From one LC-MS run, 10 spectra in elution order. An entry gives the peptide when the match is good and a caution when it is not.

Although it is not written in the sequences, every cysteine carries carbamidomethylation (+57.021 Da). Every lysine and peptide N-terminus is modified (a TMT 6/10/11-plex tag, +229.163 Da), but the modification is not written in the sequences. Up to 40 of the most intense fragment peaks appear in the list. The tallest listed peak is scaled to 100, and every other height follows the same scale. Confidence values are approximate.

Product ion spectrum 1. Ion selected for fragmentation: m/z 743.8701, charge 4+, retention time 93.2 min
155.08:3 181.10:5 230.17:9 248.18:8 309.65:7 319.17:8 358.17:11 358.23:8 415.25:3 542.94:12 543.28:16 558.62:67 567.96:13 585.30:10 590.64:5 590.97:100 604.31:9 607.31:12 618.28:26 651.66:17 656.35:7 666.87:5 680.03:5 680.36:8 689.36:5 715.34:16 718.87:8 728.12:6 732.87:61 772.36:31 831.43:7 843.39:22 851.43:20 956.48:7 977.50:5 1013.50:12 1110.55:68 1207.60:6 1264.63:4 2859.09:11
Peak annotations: 319.17 is y3 +SGR; 618.28 is y6 +P[+15.9949]GE; 309.65 is y6^2; 715.34 is y7 +P; 358.17 is y7^2; 772.36 is y8 +G; 843.39 is y9 +A; 956.48 is y10 +L; 1013.50 is y11 +G; 1110.55 is y12 +P; 1207.60 is y13 +P; 604.31 is y13^2; 1264.63 is y14 +G; 358.23 is b1 +Q; 415.25 is b2 +G; 656.35 is b5 +PSG; 607.31 is b11^2; 732.87 is b14^2 +PPG; 155.08 is internal GP; 230.17 is cleaved tag
Proposed peptide: QGPSGASGERGPPGPM[+15.9949]GPPGLAGPP[+15.9949]GESGR
Match probability: 50%
Not ruled out: QGPSGASGERGPPGP[+15.9949]MGPPGLAGPP[+15.9949]GESGR (confidence 15%); QGPSGASGERGPP[+15.9949]GPMGPPGLAGPP[+15.9949]GESGR (confidence 5%)
The site of the modification is ambiguous.
Precursor neutral mass: 2971.451 Da

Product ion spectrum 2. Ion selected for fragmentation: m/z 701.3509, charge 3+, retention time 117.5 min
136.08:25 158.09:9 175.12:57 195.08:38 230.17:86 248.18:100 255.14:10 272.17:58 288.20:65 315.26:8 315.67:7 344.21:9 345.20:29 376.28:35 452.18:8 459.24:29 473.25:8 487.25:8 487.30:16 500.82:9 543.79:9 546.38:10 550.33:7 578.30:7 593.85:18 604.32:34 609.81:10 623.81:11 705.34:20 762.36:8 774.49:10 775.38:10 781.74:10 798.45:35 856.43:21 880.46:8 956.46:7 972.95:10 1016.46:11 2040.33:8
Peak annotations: 175.12 is y1 +R; 288.20 is y2 +I; 856.43 is y6; 1016.46 is y7 +C; 345.20 is b1 +N[+0.9840]; 315.67 is b3^2 +RE; 487.25 is b7^2; 543.79 is b8^2 +L; 623.81 is b9^2 +C; 705.34 is b10^2 +Y; 762.36 is b11^2 +N; 158.09 is y1-17; 956.46 is b7-17; 136.08 is Imm-Y; 230.17 is cleaved tag
Proposed peptide: N[+0.9840]REQASGLCYNYQIR
Match probability: 98%
Not ruled out: none
Species: Homo sapiens
Precursor neutral mass: 2101.031 Da

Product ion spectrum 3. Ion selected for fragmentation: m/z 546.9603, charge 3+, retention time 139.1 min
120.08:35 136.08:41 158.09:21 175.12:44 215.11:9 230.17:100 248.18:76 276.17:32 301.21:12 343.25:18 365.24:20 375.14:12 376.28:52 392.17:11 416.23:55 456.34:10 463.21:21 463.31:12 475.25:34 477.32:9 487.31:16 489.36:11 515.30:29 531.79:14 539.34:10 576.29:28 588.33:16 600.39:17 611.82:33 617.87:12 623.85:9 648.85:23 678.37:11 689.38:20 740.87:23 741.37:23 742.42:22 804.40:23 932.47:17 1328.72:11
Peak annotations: 175.12 is y1 +R; 392.17 is y3 +CG; 463.21 is y4 +A; 576.29 is y5 +L; 689.38 is y6 +I; 804.40 is y7 +D; 611.82 is y10^2 +VYR; 301.21 is b1 +A; 416.23 is b2 +D; 515.30 is b3 +V; 678.37 is b4 +Y; 475.25 is b6^2 +RD; 531.79 is b7^2 +I; 588.33 is b8^2 +L; 623.85 is b9^2 +A; 158.09 is y1-17; 215.11 is y2-17; 375.14 is y3-17; 932.47 is b6-17; 487.31 is a3; 136.08 is Imm-Y; 230.17 is cleaved tag
Proposed peptide: ADVYRDILACGR as its M+1 isotope
Match probability: 99%
Not ruled out: none
Species: Homo sapiens
Precursor neutral mass: 1637.859 Da (M+1 peak)

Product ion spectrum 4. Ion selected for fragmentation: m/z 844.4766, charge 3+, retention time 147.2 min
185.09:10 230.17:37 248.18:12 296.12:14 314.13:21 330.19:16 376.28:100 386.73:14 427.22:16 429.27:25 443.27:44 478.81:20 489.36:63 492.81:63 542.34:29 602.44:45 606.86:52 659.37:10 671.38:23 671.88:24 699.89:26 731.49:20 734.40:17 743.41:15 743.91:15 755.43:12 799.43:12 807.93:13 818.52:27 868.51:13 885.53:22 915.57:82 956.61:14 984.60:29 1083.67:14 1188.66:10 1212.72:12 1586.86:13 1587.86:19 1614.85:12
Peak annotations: 376.28 is y1 +K; 489.36 is y2 +I; 602.44 is y3 +L; 731.49 is y4 +E; 818.52 is y5 +S; 915.57 is y6 +P; 1188.66 is y9 +GSE; 659.37 is b4; 330.19 is b4^2; 386.73 is b5^2 +L; 885.53 is b6 +I; 443.27 is b6^2; 984.60 is b7 +V; 492.81 is b7^2; 1083.67 is b8 +V; 542.34 is b8^2; 1212.72 is b9 +E; 606.86 is b9^2; 671.38 is b10^2 +E; 699.89 is b11^2 +G; 743.41 is b12^2 +S; 1614.85 is b13 +E; 807.93 is b13^2; 755.43 is b5-17; 868.51 is b6-17; 734.40 is b12-18^2; 956.61 is a7; 1586.86 is a13; 185.09 is internal PS; 296.12 is internal SEP-18; 314.13 is internal SEP; 427.22 is internal PSEL; 230.17 is cleaved tag; 671.88 is b10^2 13C; 743.91 is b12^2 13C; 1587.86 is a13 13C
Proposed peptide: GRSELIVVEEGSEPSELIK as its M+2 isotope
Match probability: 99%
Not ruled out: none
Species: Homo sapiens
Precursor neutral mass: 2530.408 Da (M+2 peak)

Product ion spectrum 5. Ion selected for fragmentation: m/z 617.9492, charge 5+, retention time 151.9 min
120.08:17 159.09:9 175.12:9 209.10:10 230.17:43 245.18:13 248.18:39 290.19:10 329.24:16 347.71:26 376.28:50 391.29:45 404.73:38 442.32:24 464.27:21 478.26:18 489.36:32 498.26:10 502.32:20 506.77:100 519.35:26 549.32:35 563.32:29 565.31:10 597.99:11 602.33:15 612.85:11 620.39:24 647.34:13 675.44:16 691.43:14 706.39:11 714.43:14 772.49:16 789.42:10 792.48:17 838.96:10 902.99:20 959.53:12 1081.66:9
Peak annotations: 376.28 is y1 +K; 489.36 is y2 +L; 245.18 is y2^2; 675.44 is y3 +W; 772.49 is y4 +P; 647.34 is b4; 789.42 is b12^2; 838.96 is b13^2 +V; 902.99 is b14^2 +Q; 602.33 is b14^3; 959.53 is b15^2 +L; 159.09 is Imm-W; 230.17 is cleaved tag
Proposed peptide: SCGLHQLLRGPEVQLVAHSPWLK as its M+2 isotope
Match probability: 90%
Not ruled out: none
Precursor neutral mass: 3084.710 Da (M+2 peak)

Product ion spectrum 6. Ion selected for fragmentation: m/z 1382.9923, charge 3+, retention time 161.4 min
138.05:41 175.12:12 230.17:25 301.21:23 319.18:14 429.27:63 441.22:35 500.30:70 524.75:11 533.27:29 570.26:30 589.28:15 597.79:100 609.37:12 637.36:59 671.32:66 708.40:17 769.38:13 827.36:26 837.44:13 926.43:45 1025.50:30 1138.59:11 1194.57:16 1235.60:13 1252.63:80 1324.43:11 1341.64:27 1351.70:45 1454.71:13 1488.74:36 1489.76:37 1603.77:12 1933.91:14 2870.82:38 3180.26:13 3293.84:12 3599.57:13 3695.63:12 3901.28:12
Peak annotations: 175.12 is y1 +R; 441.22 is y3 +HE; 570.26 is y4 +E; 827.36 is y6 +QE; 926.43 is y7 +V; 1025.50 is y8 +V; 1138.59 is y9 +L; 1252.63 is y10 +N; 1351.70 is y11 +V; 1488.74 is y12 +H; 1603.77 is y13 +D; 1933.91 is y16 +ACV; 301.21 is b1 +A; 429.27 is b2 +Q; 500.30 is b3 +A; 637.36 is b4 +H; 319.18 is b4^2; 708.40 is b5 +A; 837.44 is b6 +E; 533.27 is b8^2 +NN; 1194.57 is b9 +E; 597.79 is b9^2; 1341.64 is b10 +F; 671.32 is b10^2; 1454.71 is b11 +I; 1235.60 is y10-17; 524.75 is b8-17^2; 589.28 is b9-17^2; 769.38 is b12-18^2; 609.37 is a4; 230.17 is cleaved tag; 1489.76 is y12 13C
Proposed peptide: AQAHAENNEFITWN[+0.9840]DIQACVDHVNLVVQEEHER as its M+1 isotope
Match probability: 45%
Not ruled out: AQAHAENNEFITWNDIQACVDHVNLVVQEEHER as its M+2 isotope (confidence 25%); AQAHAENNEFITWNDIQ[+0.9840]ACVDHVNLVVQEEHER as its M+1 isotope (confidence 20%)
Deamidation and a 13C precursor both add about 1 Da.
Species: Homo sapiens
Precursor neutral mass: 4145.955 Da (M+1 peak)

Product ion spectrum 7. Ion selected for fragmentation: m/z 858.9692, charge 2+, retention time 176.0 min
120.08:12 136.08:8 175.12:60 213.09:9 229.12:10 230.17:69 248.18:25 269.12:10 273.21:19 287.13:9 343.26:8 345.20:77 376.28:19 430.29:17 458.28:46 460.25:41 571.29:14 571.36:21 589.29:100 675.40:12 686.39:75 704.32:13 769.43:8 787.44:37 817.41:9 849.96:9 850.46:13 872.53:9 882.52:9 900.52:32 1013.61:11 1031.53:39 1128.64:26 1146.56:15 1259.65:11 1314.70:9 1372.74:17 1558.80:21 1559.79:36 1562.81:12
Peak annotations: 175.12 is y1 +R; 460.25 is y4 +GVE; 589.29 is y5 +E; 704.32 is y6 +D; 817.41 is y7 +I; 1031.53 is y9 +TL; 1146.56 is y10 +D; 1259.65 is y11 +L; 1372.74 is y12 +L; 345.20 is b1 +D; 458.28 is b2 +L; 571.36 is b3 +L; 686.39 is b4 +D; 787.44 is b5 +T; 900.52 is b6 +L; 1013.61 is b7 +I; 1128.64 is b8 +D; 1314.70 is b10 +EG; 287.13 is y2-17; 571.29 is y5-18; 769.43 is b5-18; 882.52 is b6-18; 430.29 is a2; 872.53 is a6; 849.96 is prec-18^2; 229.12 is internal LD; 230.17 is cleaved tag; 850.46 is prec-18^2 13C
Proposed peptide: DLLDTLIDEGVER
Match probability: 90%
Not ruled out: none
Species: Homo sapiens
Precursor neutral mass: 1715.924 Da
Termini: one end was not made by the enzyme

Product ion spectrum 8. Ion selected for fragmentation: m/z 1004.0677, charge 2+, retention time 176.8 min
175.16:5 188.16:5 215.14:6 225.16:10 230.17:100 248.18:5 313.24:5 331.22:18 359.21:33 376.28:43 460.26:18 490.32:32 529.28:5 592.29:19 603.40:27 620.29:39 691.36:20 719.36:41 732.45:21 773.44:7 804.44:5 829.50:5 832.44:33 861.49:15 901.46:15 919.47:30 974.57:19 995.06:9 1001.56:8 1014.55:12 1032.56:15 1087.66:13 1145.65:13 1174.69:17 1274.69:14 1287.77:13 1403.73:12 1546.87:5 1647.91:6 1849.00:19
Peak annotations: 376.28 is y1 +K; 490.32 is y2 +N; 603.40 is y3 +L; 732.45 is y4 +E; 861.49 is y5 +E; 974.57 is y6 +L; 1087.66 is y7 +L; 1174.69 is y8 +S; 1287.77 is y9 +L; 1546.87 is y11 +CV; 1647.91 is y12 +T; 359.21 is b1 +E; 460.26 is b2 +T; 620.29 is b3 +C; 719.36 is b4 +V; 832.44 is b5 +L; 919.47 is b6 +S; 1032.56 is b7 +L; 1145.65 is b8 +L; 1274.69 is b9 +E; 1403.73 is b10 +E; 901.46 is b6-18; 1014.55 is b7-18; 331.22 is a1; 592.29 is a3; 691.36 is a4; 804.44 is a5; 230.17 is cleaved tag
Proposed peptide: ETCVLSLLEELNK as its M+1 isotope
Match probability: 99%
Not ruled out: none
Species: Homo sapiens
Precursor neutral mass: 2006.121 Da (M+1 peak)

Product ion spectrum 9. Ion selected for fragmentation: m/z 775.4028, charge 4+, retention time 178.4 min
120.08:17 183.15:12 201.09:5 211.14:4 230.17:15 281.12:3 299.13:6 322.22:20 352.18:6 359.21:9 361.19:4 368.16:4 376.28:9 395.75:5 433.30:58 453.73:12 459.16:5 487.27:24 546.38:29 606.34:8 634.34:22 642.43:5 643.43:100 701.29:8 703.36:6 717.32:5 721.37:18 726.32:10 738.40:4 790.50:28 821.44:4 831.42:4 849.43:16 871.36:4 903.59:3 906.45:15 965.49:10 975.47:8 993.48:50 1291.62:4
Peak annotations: 376.28 is y1 +K; 433.30 is y2 +G; 546.38 is y3 +L; 643.43 is y4 +P; 322.22 is y4^2; 790.50 is y5 +F; 395.75 is y5^2; 903.59 is y6 +I; 359.21 is b1 +E; 487.27 is b2 +Q; 634.34 is b3 +F; 721.37 is b4 +S; 849.43 is b5 +Q; 906.45 is b6 +G; 993.48 is b7 +S; 1291.62 is b10 +PSN; 703.36 is b4-18; 831.42 is b5-18; 975.47 is b7-18; 606.34 is a3; 821.44 is a5; 965.49 is a7; 183.15 is internal PL-28; 201.09 is internal AE; 211.14 is internal PL; 281.12 is internal PSN-18; 299.13 is internal PSN; 459.16 is internal PSNC; 701.29 is internal PSNCLE; 120.08 is Imm-F; 230.17 is cleaved tag
Proposed peptide: EQFSQGSPSNCLETSLAEIFPLGK as its M+1 isotope
Match probability: 99%
Not ruled out: none
Species: Homo sapiens
Precursor neutral mass: 3097.582 Da (M+1 peak)

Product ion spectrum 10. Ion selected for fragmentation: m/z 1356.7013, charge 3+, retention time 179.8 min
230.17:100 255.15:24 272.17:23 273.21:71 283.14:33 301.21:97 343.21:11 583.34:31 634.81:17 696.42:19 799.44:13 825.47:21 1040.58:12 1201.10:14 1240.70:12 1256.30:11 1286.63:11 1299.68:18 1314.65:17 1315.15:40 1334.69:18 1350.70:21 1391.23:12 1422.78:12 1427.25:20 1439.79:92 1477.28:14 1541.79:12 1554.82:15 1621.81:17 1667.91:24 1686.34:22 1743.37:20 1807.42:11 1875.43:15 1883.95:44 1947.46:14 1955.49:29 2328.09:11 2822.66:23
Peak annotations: 272.17 is y2 +PR; 343.21 is y3 +A; 799.44 is y7; 1040.58 is y10 +AAV; 1240.70 is y12 +SL; 1439.79 is y14 +QA; 1554.82 is y15 +D; 1667.91 is y16 +L; 1334.69 is y25^2; 1391.23 is y26^2 +I; 1477.28 is y28^2 +TA; 1621.81 is y30^2 +CE; 1686.34 is y31^2 +E; 1883.95 is y35^2; 1256.30 is y35^3; 301.21 is b1 +A; 583.34 is b4 +PGQ; 696.42 is b5 +L; 825.47 is b6 +E; 1286.63 is b10; 1541.79 is b13 +IAA; 1314.65 is b22^2; 255.15 is y2-17; 1422.78 is y14-17; 1875.43 is y35-17^2; 273.21 is a1; 1350.70 is prec-17^3; 283.14 is internal PGQ; 230.17 is cleaved tag; 1315.15 is b22^2 13C
Proposed peptide: APGQLECETAIAALNSCLRDLDQASLAAVSQQLAPR as its M+1 isotope
Match probability: 90%
Not ruled out: none
Species: Homo sapiens
Precursor neutral mass: 4067.082 Da (M+1 peak)

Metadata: Taxon: Homo sapiens. Sample conditions: material: lung tissue; clinical group: never-smoker lung adenocarcinoma without EGFR or ALK alteration; extract: tryptic peptides, high-pH reversed-phase fraction, global proteome; fraction: 23. Digested with trypsin. Acquisition: HCD on Q Exactive.